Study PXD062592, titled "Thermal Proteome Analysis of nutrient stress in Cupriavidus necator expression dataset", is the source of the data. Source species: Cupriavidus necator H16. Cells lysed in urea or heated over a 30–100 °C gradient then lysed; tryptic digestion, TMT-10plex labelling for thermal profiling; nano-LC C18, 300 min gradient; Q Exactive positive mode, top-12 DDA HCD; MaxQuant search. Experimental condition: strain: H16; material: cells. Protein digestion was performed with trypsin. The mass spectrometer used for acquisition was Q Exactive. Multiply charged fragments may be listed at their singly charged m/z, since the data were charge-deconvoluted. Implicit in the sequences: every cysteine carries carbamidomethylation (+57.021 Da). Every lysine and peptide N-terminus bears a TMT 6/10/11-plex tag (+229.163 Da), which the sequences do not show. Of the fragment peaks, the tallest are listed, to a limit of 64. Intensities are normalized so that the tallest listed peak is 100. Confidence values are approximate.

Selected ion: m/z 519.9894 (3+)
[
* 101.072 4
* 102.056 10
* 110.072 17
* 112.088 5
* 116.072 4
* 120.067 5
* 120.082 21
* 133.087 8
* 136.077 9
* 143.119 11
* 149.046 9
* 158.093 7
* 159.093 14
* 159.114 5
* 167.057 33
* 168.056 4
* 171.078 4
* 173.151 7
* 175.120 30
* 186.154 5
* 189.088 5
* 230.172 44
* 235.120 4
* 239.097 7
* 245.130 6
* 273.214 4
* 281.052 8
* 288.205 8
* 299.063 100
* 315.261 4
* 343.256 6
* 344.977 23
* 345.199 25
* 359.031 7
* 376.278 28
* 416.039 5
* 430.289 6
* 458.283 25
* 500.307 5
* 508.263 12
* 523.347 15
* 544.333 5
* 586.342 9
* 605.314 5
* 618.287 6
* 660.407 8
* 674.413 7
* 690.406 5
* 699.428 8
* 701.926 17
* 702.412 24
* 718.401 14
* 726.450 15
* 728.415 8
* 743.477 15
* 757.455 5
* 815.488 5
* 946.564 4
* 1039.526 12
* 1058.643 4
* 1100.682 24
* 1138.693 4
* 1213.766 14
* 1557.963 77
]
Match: DIPFIPNKR
Confidence in the match: 0.98
Modifications: only the fixed ones
Share of listed intensity explained: 40%
Bonds covered: 5 of 8
Taxon: Cupriavidus necator
Neutral mass: 1556.946 Da
Order not shown by the fragments: P3-F4, P6-K8
Fragment annotation:
m/z 175.120: y1
m/z 743.477: y4
m/z 1100.682: y7
m/z 1213.766: y8
m/z 345.199: b1
m/z 458.283: b2
m/z 702.412: b4
m/z 815.488: b5
m/z 158.093: y1-NH3
m/z 726.450: y4-NH3
m/z 430.289: a2
m/z 674.413: a4
m/z 1557.963: precursor
m/z 112.088: imm(R-NH3)
m/z 120.082: imm(F)
m/z 230.172: cleaved tag